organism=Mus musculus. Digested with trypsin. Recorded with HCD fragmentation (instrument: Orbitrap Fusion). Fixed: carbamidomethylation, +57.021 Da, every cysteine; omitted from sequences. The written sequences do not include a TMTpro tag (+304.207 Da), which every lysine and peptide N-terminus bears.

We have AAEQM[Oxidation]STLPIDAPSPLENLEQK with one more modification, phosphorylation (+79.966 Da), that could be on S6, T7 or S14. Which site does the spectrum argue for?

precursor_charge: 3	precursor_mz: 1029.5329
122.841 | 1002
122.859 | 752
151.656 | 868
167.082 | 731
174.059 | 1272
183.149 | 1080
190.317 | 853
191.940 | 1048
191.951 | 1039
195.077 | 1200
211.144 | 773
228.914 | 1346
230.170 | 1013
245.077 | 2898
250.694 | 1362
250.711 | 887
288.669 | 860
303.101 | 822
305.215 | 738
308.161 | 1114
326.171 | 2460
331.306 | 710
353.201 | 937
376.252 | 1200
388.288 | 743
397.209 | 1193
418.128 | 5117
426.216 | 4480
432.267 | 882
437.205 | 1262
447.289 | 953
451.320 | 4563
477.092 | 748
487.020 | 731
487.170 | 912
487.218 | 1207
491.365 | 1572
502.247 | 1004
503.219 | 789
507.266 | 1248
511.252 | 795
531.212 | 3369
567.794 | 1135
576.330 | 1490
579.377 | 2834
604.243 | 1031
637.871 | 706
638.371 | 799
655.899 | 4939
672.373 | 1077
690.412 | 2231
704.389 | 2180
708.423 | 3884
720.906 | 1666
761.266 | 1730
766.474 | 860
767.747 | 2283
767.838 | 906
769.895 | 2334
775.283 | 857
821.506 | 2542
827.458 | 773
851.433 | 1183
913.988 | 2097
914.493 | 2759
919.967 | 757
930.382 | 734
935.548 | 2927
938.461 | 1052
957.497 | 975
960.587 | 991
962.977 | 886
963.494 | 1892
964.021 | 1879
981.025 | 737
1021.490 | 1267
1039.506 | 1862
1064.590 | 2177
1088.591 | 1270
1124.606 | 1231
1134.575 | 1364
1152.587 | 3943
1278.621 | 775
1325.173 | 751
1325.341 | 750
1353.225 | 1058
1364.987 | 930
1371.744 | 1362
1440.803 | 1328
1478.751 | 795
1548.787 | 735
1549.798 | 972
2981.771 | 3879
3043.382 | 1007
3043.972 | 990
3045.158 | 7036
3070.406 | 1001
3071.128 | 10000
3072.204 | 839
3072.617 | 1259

A fit to y10++ at 769.895, b7+ at 1039.506 and b8+ at 1152.587 is obtained with S14 and not with T7. y10++ at 769.895, b7+ at 1039.506 and b8+ at 1152.587 can be matched with the modification on S14, but not with it on S6. The modification is on S14: AAEQM[Oxidation]STLPIDAPS[Phospho]PLENLEQK.

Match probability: 0.99
Peak identities: 451.320: y1+ | 1152.587: b8+ | 708.423: y3+ | 935.548: y5+ | 579.377: y2+ | 821.506: y4+ | 326.171: int(PID) | 769.895: y10++ | 690.412: y3-H2O+ | 704.389: b4+ | 1064.590: y6+ | 1039.506: b7+ | 720.906: y10-H3PO4++ | 576.330: b3+ | 1134.575: b8-H2O+ | 1440.803: y10-H3PO4+ | 1088.591: b8-CH4SO+ | 1021.490: b7-H2O+ | 376.252: b1+ | 397.209: int(PIDA) | 851.433: b5+ | 672.373: y9-H3PO4++ | 938.461: b6+ | 1549.798: b12+ M+1 | 447.289: b2+ | 638.371: y8++ M+1 | 305.215: whole tag | 1548.787: b12+ | 637.871: y8++